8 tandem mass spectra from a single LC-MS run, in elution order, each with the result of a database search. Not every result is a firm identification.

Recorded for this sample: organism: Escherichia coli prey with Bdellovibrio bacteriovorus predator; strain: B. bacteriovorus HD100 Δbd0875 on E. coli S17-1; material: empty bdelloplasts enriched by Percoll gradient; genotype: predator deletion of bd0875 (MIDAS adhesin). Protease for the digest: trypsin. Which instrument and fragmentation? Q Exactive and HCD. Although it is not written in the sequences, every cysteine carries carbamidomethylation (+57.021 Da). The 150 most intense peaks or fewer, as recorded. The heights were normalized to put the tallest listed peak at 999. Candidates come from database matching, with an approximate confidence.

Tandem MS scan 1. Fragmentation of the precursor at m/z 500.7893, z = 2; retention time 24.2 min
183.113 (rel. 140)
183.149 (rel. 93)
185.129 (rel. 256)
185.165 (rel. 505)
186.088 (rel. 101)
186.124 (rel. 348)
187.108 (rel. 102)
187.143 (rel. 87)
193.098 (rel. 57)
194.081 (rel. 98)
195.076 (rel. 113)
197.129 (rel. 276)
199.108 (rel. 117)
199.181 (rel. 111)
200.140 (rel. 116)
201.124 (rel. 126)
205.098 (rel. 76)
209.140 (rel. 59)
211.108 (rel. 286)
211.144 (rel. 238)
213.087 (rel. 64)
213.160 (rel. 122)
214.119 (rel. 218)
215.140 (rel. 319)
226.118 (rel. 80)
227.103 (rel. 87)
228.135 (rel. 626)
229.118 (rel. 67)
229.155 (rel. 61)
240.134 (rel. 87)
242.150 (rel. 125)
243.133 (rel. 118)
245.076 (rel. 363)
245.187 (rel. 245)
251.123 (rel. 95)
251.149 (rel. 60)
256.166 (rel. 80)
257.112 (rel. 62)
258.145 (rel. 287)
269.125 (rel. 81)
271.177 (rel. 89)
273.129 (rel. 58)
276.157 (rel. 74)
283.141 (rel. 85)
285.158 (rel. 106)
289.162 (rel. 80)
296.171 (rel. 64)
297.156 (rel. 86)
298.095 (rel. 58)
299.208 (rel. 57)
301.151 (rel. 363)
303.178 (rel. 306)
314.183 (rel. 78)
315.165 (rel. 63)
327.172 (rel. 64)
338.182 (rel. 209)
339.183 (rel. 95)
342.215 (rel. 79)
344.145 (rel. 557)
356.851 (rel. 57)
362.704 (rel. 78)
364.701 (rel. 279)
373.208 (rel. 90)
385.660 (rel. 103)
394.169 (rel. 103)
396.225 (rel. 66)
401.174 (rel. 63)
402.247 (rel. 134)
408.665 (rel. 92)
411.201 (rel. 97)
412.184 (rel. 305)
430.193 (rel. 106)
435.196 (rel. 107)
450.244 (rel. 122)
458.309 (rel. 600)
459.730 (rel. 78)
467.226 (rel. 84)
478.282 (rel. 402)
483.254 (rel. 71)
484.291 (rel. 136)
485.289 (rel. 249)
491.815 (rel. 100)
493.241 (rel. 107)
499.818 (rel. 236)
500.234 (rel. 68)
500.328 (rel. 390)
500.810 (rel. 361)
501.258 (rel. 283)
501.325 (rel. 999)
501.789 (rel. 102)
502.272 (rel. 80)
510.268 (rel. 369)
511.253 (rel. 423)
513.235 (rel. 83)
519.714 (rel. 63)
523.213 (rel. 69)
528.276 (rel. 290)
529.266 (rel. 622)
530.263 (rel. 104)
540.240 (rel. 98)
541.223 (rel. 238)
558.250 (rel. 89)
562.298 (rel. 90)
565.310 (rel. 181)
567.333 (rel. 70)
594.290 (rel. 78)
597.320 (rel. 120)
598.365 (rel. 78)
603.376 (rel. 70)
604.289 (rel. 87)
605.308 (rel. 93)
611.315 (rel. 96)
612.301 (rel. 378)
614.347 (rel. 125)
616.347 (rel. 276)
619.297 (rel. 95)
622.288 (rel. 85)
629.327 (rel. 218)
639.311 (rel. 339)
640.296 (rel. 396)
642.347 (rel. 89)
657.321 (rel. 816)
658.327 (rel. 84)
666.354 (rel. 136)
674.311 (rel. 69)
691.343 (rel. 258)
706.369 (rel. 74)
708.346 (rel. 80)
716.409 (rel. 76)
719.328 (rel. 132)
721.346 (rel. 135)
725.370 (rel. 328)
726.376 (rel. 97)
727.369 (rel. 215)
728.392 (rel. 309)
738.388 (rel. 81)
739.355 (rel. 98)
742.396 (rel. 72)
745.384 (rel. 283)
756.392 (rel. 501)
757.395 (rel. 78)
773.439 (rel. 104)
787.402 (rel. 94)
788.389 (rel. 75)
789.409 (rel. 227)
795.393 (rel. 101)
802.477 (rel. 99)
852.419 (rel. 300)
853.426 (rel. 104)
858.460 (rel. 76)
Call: VQGKDEVIL (confidence 95%)
Formula: C44H77N11O15 | Calculated monoisotopic mass: 999.5601 Da | Intensity explained: 26% | Precursor neutral mass: 999.564 Da
Fragment matches: 200.14 = a2, 211.11 = b2-NH3, 228.14 = b2, 245.19 = y2, 285.16 = b3, 301.15 = int GKD, 314.18 = int QGK, 344.15 = int DEV, 396.23 = b4-NH3, 430.19 = int GKDE, 510.27 = b5-H2O, 511.25 = b5-NH3, 528.28 = b5, 629.33 = a6, 639.31 = b6-H2O, 640.30 = b6-NH3, 657.32 = b6, 658.33 = b6 M+1, 716.41 = y6, 728.39 = a7, 738.39 = b7-H2O, 739.36 = b7-NH3, 756.39 = b7, 757.40 = b7 M+1, 773.44 = y7

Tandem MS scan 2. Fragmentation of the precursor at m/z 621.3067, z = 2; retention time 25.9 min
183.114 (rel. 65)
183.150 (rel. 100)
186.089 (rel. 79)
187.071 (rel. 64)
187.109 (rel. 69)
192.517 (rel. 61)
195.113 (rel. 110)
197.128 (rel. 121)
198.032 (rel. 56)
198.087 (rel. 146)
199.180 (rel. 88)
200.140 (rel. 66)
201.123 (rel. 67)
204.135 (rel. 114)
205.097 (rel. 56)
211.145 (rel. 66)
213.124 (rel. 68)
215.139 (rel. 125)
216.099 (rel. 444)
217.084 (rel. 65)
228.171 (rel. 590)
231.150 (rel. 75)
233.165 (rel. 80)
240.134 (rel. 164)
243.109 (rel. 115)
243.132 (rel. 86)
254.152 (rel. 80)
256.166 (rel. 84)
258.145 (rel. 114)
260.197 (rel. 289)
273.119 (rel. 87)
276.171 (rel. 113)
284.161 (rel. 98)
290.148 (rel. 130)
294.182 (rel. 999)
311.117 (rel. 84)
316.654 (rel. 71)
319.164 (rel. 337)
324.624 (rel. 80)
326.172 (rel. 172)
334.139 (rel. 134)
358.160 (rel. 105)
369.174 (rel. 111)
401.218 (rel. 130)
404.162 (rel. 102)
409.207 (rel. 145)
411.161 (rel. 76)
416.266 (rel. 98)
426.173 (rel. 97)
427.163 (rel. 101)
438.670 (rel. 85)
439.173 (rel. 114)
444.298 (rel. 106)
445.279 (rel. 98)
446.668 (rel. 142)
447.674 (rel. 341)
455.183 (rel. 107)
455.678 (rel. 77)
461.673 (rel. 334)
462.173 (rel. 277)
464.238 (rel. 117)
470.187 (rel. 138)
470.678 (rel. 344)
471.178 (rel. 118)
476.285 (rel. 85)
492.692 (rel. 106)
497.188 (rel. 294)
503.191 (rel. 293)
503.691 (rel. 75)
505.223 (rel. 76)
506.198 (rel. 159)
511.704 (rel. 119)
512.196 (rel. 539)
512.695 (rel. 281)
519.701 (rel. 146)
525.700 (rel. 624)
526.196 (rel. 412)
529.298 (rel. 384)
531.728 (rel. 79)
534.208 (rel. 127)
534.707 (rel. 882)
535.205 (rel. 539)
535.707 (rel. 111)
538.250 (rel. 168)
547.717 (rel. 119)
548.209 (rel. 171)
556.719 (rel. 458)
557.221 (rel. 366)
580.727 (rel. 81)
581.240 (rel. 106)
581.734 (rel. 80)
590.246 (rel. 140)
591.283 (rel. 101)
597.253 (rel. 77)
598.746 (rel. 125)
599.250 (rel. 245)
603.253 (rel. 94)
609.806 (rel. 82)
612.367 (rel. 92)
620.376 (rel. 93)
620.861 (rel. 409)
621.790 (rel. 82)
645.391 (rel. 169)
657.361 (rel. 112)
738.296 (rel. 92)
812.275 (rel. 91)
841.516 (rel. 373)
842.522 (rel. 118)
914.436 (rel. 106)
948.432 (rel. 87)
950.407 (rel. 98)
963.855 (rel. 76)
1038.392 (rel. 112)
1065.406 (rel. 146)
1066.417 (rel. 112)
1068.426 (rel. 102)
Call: KEEGFIEDFK (confidence 55%)
Precursor neutral mass: 1240.599 Da
Fragment matches: 240.13 = b2-H2O, 258.15 = b2, 276.17 = y2-H2O, 294.18 = y2, 326.17 = y5 2+, 369.17 = b3-H2O, 409.21 = y3, 538.25 = y4, 591.28 = b5, 948.43 = b8

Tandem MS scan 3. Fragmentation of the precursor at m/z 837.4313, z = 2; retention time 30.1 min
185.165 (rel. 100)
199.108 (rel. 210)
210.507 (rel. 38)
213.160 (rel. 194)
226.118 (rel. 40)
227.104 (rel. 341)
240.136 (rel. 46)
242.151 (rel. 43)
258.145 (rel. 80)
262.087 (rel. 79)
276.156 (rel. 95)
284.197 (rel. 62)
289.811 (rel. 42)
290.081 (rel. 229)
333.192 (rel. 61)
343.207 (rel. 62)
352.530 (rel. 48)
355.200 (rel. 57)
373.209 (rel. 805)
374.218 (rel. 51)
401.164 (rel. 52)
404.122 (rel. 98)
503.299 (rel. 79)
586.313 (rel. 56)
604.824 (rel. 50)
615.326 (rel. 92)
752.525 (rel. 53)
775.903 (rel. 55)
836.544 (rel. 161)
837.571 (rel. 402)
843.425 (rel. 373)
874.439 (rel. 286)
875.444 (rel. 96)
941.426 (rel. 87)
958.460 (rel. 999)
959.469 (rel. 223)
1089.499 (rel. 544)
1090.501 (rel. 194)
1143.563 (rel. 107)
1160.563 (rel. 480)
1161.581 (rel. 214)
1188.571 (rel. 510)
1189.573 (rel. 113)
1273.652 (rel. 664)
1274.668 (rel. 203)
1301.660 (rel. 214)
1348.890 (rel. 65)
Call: RSGASVGIDDMVIPEK (confidence 90%)
Formula: C70H120N20O25S | Calculated monoisotopic mass: 1672.8454 Da | Intensity explained: 64% | Precursor neutral mass: 1672.848 Da
Fragment matches: 185.17 = int VI-CO, 199.11 = int PE-CO, 213.16 = int VI, 227.10 = int PE, 258.15 = y2-H2O, 276.16 = y2, 355.20 = y3-H2O, 373.21 = y3, 615.33 = b7, 843.43 = b9, 941.43 = b10-NH3, 958.46 = b10, 959.47 = b10 M+1, 1089.50 = b11, 1090.50 = b11 M+1, 1188.57 = b12, 1189.57 = b12 M+1, 1273.65 = a13, 1301.66 = b13

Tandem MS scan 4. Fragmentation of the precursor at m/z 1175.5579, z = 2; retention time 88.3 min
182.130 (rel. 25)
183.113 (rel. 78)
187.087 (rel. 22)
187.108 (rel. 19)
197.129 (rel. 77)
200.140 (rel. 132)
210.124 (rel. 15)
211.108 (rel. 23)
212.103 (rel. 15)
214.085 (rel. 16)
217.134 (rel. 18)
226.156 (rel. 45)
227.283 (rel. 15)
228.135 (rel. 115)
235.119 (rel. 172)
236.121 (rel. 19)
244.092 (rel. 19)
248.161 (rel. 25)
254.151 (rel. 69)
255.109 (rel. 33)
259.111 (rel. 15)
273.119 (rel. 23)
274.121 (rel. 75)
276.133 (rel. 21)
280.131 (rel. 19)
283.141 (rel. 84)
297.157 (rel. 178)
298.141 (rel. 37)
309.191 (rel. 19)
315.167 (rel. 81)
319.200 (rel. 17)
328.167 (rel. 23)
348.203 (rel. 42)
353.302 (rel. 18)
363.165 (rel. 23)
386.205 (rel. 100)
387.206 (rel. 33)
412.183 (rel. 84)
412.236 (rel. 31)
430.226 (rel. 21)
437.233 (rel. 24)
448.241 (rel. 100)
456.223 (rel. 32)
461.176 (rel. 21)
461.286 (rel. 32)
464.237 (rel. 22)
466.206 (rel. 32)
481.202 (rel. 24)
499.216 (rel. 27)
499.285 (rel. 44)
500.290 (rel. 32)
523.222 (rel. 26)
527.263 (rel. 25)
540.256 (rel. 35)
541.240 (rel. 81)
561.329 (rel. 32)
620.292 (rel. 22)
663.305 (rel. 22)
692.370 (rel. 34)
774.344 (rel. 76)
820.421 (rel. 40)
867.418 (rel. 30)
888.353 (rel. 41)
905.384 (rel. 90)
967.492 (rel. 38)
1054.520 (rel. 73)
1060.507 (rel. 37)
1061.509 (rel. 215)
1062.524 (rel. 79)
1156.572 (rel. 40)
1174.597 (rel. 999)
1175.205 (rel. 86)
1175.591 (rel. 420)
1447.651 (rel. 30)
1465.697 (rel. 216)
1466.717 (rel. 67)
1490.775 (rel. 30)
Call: QVSWGPVMPANESFQMIEATK (confidence 90%)
Formula: C104H160N26O32S2 | Calculated monoisotopic mass: 2349.1133 Da | Intensity explained: 32% | Precursor neutral mass: 2349.101 Da
Fragment matches: 200.14 = a2, 210.12 = b2-H2O, 211.11 = b2-NH3, 228.14 = b2, 248.16 = y2, 254.15 = int GPV, 283.14 = int PAN, 297.16 = b3-H2O, 298.14 = b3-NH3, 315.17 = b3, 319.20 = y3, 328.17 = int PVM, 363.17 = int SFQ, 412.18 = int PANE, 430.23 = y4-H2O, 448.24 = y4, 499.22 = int PANES, 540.26 = b5-H2O, 541.24 = b5-NH3, 561.33 = y5, 692.37 = y6, 820.42 = y7, 867.42 = b8-H2O, 967.49 = y8, 1054.52 = y9, 1465.70 = y13

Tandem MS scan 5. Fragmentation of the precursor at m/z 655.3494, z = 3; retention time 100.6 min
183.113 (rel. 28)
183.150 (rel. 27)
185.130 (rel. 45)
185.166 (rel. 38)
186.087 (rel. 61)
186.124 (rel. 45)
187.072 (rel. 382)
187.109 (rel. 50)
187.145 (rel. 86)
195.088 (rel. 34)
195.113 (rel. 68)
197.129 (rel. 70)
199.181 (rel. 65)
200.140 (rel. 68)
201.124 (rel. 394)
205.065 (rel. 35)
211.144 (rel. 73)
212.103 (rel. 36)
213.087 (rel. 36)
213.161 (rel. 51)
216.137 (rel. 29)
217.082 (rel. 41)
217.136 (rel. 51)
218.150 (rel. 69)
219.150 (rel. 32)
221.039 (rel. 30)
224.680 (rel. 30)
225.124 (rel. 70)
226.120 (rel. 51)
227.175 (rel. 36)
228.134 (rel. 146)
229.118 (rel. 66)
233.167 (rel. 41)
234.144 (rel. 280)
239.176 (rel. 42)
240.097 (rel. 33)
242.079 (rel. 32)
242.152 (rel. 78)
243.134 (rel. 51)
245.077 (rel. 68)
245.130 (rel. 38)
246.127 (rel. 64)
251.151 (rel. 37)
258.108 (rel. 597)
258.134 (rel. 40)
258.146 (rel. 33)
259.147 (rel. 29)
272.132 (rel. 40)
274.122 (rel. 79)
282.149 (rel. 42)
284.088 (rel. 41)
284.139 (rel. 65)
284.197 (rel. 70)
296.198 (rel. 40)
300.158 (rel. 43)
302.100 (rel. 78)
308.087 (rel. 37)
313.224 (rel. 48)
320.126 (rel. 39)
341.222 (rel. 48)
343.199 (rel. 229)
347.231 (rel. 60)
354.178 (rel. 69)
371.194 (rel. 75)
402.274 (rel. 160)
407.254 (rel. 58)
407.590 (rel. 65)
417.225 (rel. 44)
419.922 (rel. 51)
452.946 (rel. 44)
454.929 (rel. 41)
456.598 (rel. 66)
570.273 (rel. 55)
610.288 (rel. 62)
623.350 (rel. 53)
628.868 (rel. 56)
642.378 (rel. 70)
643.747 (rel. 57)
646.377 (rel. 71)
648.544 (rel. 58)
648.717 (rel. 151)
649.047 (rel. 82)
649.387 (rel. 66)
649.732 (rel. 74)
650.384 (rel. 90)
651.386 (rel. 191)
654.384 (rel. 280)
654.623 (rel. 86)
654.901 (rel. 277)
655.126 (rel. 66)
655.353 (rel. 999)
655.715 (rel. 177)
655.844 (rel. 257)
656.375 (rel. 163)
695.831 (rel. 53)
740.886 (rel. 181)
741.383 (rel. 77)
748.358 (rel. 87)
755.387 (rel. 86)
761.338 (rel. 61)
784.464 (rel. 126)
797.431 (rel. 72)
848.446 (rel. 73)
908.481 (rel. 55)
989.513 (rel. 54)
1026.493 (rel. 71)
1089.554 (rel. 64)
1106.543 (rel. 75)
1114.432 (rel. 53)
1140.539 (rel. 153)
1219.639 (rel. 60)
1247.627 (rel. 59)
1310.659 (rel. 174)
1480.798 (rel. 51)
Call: AADIIGIGINGVDAVSELSK plus a sodium ion in place of a proton (+21.982 Da), site not determined (confidence 40%)
Precursor neutral mass: 1963.026 Da
Fragment matches: 216.14 = y2-H2O, 228.13 = int GIG, 234.14 = y2, 240.10 = b3-H2O, 258.11 = b3, 258.15 = int AVS, 284.14 = y5-H2O 2+, 284.20 = int IIG, 343.20 = a4, 347.23 = y3, 371.19 = b4, 655.35 = precursor 3+, 740.89 = y15 2+, 741.38 = y15 2+ M+1, 755.39 = y7, 797.43 = y16 2+, 1026.49 = y10, 1140.54 = y11, 1310.66 = y13

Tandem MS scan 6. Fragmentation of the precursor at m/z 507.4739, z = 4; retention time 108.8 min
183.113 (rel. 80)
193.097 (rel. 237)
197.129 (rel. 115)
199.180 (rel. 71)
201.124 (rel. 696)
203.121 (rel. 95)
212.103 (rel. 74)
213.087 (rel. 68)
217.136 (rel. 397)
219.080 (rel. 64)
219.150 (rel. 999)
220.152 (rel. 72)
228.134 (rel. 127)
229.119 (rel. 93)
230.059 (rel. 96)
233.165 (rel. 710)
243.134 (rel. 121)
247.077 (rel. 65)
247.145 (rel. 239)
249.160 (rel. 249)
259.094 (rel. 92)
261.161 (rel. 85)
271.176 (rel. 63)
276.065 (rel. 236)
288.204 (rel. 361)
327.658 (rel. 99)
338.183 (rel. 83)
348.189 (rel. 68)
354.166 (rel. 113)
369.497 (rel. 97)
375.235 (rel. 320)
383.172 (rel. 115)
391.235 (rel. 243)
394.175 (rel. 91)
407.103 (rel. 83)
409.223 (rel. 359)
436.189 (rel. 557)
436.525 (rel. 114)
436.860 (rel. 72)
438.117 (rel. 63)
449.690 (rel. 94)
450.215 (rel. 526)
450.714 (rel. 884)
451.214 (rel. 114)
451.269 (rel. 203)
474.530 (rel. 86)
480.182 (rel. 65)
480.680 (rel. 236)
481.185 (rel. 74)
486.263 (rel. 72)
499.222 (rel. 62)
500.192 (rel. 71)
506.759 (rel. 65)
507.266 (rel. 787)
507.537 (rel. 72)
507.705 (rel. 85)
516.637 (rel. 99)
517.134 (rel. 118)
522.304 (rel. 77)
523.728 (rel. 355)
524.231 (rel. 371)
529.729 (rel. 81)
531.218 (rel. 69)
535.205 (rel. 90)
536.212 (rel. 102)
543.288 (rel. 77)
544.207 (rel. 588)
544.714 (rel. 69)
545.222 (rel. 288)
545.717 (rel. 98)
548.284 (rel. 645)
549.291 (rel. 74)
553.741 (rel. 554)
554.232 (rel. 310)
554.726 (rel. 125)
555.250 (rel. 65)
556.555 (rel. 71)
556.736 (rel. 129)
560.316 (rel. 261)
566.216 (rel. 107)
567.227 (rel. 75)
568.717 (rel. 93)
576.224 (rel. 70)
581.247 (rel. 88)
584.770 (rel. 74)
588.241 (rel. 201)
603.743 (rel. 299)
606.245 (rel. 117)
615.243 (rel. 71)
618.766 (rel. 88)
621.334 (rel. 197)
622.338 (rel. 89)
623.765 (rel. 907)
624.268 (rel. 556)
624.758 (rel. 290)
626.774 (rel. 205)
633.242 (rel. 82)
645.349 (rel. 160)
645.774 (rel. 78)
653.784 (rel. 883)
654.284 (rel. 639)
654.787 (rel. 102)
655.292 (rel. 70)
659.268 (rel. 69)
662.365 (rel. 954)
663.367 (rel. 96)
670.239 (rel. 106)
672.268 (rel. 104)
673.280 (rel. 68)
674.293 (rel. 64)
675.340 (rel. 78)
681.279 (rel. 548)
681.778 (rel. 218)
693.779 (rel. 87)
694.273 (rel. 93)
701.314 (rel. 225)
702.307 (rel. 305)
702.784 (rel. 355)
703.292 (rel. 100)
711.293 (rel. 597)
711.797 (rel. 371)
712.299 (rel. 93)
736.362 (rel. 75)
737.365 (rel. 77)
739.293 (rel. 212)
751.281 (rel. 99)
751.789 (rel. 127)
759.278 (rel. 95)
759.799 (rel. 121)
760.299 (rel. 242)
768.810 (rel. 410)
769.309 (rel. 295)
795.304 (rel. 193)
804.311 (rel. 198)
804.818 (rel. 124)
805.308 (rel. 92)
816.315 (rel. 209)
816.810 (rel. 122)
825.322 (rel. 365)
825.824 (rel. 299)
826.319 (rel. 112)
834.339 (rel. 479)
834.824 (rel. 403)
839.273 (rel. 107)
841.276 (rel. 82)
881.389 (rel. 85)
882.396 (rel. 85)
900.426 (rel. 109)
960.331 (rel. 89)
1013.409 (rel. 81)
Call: VFIMDDAEQFMPNYLR, carrying a calcium ion in place of two protons (+37.947 Da) at an undetermined site (confidence 90%)
Precursor neutral mass: 2025.866 Da
Fragment matches: 219.15 = a2, 220.15 = a2 M+1, 247.15 = b2, 271.18 = y2-NH3, 288.20 = y2, 451.27 = y3, 548.28 = y4-NH3, 549.29 = y4-NH3 M+1, 653.78 = y10 2+, 654.28 = y10 2+ M+1, 654.79 = y10 2+ M+2, 655.29 = y10 2+ M+3, 662.37 = y5, 663.37 = y5 M+1, 702.78 = y11-NH3 2+, 703.29 = y11-NH3 2+ M+1, 711.29 = y11 2+, 711.80 = y11 2+ M+1, 712.30 = y11 2+ M+2, 759.80 = y12-H2O 2+, 760.30 = y12-NH3 2+, 768.81 = y12 2+, 769.31 = y12 2+ M+1, 825.32 = y13-H2O 2+, 825.82 = y13-H2O 2+ M+1, 826.32 = y13-H2O 2+ M+2, 834.34 = y13 2+

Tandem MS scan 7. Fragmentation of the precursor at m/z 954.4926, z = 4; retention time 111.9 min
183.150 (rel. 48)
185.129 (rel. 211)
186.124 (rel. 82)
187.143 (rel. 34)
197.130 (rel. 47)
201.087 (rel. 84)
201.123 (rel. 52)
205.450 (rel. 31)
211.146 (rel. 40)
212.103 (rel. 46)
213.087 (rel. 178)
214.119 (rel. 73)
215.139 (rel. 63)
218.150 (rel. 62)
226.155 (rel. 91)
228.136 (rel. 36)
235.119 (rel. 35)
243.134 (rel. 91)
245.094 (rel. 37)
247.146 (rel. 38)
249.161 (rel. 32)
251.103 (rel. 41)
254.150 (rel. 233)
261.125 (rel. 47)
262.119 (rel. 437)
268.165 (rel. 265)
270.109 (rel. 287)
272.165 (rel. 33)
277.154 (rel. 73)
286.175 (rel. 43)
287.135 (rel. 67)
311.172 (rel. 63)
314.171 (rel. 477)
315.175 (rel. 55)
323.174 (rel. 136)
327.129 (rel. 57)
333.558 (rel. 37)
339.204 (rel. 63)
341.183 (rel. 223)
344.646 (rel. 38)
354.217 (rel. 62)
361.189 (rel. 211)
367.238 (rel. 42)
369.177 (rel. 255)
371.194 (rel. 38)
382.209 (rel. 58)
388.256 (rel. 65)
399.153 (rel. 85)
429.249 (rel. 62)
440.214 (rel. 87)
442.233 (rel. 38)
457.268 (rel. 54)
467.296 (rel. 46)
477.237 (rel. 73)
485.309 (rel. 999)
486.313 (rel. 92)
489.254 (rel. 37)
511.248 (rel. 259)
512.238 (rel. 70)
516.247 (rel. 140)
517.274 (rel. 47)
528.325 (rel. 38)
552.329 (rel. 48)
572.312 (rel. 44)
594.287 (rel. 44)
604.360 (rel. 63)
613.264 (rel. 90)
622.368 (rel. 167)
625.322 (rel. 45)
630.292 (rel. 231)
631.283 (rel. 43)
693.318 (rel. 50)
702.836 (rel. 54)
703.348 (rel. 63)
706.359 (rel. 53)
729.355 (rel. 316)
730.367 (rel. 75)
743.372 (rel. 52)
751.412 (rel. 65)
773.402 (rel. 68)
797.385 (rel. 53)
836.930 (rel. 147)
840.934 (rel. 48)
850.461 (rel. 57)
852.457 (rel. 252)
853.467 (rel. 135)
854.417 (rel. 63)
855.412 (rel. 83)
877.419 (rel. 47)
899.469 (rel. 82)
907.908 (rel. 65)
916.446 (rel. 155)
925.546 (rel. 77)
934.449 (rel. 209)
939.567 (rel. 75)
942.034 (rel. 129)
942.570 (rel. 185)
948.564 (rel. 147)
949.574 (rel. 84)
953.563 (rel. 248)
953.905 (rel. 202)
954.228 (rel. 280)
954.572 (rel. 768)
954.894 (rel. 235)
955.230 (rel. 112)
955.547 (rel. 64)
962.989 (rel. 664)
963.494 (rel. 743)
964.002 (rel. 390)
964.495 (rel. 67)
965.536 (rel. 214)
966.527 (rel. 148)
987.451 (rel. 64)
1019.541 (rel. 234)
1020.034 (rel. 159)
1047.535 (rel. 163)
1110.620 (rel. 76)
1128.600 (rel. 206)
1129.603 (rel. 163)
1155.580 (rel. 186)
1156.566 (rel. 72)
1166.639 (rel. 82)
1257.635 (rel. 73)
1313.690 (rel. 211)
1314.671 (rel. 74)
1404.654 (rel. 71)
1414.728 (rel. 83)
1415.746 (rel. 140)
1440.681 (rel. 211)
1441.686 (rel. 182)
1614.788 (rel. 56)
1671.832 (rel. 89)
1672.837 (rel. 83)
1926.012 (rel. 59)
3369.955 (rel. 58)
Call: LAEIYSEAGLPDGVFNVLPGVGAETGQYLTEHPGIAK isolated at M+2 (confidence 95%)
Formula: C173H266N42O55 | Calculated monoisotopic mass: 3811.9309 Da | Intensity explained: 51% | Precursor neutral mass: 3813.941 Da (M+2 peak)
Fragment matches: 185.13 = b2, 201.12 = y2-NH3, 214.12 = int GVG, 218.15 = y2, 228.14 = int VGA, 254.15 = int PGV, 268.17 = int GLP, 270.11 = int PDG, 286.18 = a3, 287.14 = int TGQ, 311.17 = int PGVG, 314.17 = b3, 315.18 = b3 M+1, 339.20 = int AGLP, 361.19 = int VFN, 369.18 = int PDGV, 371.19 = int EAGL, 382.21 = int PGVGA, 388.26 = y4, 477.24 = int AEIY, 485.31 = y5, 486.31 = y5 M+1, 511.25 = int PGVGAE, 516.25 = int PDGVF, 572.31 = b5-H2O, 622.37 = y6, 630.29 = int PDGVFN, 751.41 = y7, 852.46 = y8, 853.47 = y8 M+1, 877.42 = b8, 916.45 = b9-H2O, 934.45 = b9, 962.99 = y19 2+, 963.49 = y19 2+ M+1, 964.00 = y19 2+ M+2, 965.54 = y9, 1019.54 = y20 2+, 1020.03 = y20 2+ M+1, 1047.54 = b10, 1128.60 = y10, 1129.60 = y10 M+1, 1313.69 = y12, 1414.73 = y13, 1614.79 = y15, 1671.83 = y16, 1672.84 = y16 M+1

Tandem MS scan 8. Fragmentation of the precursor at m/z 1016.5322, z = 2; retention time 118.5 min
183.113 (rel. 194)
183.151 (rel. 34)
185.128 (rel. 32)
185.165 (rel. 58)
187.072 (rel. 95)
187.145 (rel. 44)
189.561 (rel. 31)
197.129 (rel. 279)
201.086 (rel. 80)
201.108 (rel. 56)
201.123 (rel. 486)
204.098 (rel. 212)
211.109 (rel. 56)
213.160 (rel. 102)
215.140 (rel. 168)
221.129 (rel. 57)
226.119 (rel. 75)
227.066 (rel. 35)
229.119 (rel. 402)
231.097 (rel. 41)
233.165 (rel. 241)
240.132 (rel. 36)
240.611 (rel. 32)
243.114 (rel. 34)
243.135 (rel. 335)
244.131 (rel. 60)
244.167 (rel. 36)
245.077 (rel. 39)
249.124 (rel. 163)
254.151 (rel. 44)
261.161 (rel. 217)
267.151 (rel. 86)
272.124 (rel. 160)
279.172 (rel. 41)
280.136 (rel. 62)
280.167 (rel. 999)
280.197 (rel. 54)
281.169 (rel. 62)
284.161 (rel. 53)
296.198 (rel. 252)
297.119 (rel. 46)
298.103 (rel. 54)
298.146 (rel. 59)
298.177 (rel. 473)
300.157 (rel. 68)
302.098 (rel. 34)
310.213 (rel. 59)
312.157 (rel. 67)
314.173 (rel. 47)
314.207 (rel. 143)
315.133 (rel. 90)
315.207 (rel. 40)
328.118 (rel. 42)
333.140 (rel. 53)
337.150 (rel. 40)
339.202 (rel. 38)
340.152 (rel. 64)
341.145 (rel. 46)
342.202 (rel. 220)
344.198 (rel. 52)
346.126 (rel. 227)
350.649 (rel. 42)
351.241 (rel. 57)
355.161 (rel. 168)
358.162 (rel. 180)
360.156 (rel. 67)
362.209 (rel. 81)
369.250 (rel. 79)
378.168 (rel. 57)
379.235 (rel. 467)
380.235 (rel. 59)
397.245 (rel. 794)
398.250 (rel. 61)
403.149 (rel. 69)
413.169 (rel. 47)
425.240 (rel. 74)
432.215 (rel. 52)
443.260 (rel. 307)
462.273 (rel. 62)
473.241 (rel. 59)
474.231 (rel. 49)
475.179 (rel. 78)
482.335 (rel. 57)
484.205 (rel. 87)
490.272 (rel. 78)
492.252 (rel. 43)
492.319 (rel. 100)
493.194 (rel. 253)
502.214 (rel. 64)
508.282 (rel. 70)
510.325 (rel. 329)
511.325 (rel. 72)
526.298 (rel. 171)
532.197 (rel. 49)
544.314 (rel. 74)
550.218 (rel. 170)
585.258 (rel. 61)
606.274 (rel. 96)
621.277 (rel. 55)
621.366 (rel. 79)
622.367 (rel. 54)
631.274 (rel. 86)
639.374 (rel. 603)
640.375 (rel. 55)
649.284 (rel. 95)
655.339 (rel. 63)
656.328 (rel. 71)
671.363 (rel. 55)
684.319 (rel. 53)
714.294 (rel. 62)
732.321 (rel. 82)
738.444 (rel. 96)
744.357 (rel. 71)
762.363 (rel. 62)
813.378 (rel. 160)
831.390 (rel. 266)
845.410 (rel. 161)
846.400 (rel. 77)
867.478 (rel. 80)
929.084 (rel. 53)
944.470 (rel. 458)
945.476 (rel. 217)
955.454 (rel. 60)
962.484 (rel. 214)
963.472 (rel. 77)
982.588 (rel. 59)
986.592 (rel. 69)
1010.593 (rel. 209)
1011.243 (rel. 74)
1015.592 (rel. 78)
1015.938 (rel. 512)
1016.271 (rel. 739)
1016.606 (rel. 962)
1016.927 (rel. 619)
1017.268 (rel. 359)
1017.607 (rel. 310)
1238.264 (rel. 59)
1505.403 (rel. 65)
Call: IFTEDGVSIPVTVIEVEAN (confidence 90%)
Formula: C91H146N20O32 | Calculated monoisotopic mass: 2031.0412 Da | Intensity explained: 13% | Precursor neutral mass: 2031.050 Da
Fragment matches: 187.07 = y2-NH3, 204.10 = y2, 233.17 = a2, 261.16 = b2, 315.13 = y3-H2O, 333.14 = y3, 344.20 = b3-H2O, 362.21 = b3, 432.22 = y4, 473.24 = b4-H2O, 606.27 = b5, 656.33 = y6-H2O, 744.36 = b7-H2O, 762.36 = b7, 831.39 = b8-H2O, 944.47 = b9-H2O, 945.48 = b9-H2O M+1, 962.48 = b9